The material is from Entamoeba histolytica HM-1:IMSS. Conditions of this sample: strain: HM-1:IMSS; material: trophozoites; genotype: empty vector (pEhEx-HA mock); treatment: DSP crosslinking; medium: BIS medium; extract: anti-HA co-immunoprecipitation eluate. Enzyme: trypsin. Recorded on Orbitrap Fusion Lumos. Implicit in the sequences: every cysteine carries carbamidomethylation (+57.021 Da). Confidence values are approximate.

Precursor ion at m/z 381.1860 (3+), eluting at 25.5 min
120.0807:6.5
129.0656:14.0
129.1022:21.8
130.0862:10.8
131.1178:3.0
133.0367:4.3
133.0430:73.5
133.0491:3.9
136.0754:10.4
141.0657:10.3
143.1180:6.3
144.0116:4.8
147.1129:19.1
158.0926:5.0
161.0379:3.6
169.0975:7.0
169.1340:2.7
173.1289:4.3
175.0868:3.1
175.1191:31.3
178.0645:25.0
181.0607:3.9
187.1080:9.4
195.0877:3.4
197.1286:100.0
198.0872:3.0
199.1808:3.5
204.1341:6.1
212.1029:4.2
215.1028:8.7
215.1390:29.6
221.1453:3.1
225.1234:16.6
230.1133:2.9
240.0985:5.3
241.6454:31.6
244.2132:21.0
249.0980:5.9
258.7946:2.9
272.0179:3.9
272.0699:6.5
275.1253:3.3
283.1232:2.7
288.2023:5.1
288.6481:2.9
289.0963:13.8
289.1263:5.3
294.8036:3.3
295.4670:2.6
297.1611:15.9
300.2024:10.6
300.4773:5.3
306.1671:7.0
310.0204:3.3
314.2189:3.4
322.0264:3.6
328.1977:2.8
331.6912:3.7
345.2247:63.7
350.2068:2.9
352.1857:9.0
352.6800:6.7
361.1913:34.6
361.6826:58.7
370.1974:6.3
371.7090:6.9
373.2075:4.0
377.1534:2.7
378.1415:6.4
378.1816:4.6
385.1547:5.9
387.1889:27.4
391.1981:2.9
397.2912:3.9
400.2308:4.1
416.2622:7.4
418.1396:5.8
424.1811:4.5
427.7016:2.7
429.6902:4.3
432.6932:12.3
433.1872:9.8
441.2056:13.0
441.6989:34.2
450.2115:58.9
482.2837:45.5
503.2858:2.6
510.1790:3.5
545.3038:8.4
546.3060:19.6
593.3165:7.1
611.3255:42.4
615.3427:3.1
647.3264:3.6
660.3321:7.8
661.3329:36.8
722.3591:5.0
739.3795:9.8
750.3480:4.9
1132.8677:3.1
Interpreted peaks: y1 +R at 175.1191; y2 +I at 288.2023; y3 +G at 345.2247; y4 +H at 482.2837; y4^2 at 241.6454; y5 +E at 611.3255; y5^2 at 306.1671; y6 +Q at 739.3795; y6^2 at 370.1974; y7^2 +C at 450.2115; y7^3 at 300.4773; y1-NH3 at 158.0926; y3-NH3 at 328.1977; y5-H2O at 593.3165; y5-H2O^2 at 297.1611; y6-NH3 at 722.3591; y6-H2O^2 at 361.1913; y6-NH3^2 at 361.6826; y7-H2O^2 at 441.2056; y7-NH3^2 at 441.6989; b2-H2O at 225.1234; b3-H2O at 385.1547; a2 at 215.1390; int(HG) at 195.0877; int(CQ) at 289.0963; int(CQE) at 418.1396; imm(C(cam)) at 133.0430
Top hit: ELCQEHGIR
How sure: very high
PTMs: only the fixed ones
Formula: C46H76N16O16S
Calculated mass: 1140.5346 Da
Precursor mass error: +1.4 ppm
Share of listed intensity explained: 51%
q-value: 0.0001
Measured neutral mass: 1140.536 Da
Residues the ladder does not order: E1-L2